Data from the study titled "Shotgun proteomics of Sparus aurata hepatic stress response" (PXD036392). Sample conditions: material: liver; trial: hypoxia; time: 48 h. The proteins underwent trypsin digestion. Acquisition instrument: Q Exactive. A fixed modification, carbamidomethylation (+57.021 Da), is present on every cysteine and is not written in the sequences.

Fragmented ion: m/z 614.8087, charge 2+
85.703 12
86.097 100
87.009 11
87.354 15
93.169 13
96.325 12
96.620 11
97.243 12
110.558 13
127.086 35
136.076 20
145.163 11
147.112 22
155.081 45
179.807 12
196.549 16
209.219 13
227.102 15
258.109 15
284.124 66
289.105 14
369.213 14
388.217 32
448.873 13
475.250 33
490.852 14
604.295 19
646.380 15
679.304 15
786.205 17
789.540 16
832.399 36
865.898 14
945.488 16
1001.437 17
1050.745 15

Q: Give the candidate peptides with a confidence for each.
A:
* GPEIDIESPSGK 0.99

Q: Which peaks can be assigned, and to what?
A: 86.097 -> immonium L/I, 127.086 -> a2, 147.112 -> y1, 155.081 -> b2, 227.102 -> int. PE, 284.124 -> b3, 388.217 -> y4, 475.250 -> y5, 604.295 -> y6, 832.399 -> y8, 945.488 -> y9

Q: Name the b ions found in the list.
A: b2 and b3.